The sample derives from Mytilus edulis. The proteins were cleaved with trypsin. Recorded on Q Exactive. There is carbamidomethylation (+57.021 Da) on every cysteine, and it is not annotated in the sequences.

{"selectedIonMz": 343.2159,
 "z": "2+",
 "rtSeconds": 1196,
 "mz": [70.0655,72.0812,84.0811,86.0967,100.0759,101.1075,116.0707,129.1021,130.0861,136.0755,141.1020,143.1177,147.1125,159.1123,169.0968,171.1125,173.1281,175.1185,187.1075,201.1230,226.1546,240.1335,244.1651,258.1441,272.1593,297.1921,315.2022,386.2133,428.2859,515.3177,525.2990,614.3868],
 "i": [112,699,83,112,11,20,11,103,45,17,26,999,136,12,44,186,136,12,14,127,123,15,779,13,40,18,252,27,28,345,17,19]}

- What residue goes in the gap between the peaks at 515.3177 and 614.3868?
  Peak-to-peak difference 99.0691; matches valine (V), residue mass 99.0684.

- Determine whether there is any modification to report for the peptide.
  No, there is none to report.

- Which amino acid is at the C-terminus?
  It is lysine (K).

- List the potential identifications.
  AVSIAPK [confident, 99%]

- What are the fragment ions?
  70.07: immonium P
72.08: immonium V
84.08: immonium K-NH3
86.10: immonium L/I
101.11: immonium K
129.10: y(1)-H2O
130.09: y(1)-NH3
141.10: int(AP-CO)
143.12: a(2)
147.11: y(1)
159.11: int(VS-CO)
169.10: int(AP)
171.11: b(2)
173.13: int(SI-CO)
187.11: int(VS)
201.12: int(SI)
226.15: y(2)-H2O
240.13: b(3)-H2O
244.17: y(2)
258.14: b(3)
272.16: int(SIA)
297.19: y(3)-H2O
315.20: y(3)
428.29: y(4)
515.32: y(5)
614.39: y(6)

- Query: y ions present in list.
  y1, y2, y3, y4, y5 and y6.

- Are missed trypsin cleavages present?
  None present.

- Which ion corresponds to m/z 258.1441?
  The signal at m/z 258.1441 is annotated b(3): the first 3 residues (AVS), charge 1+.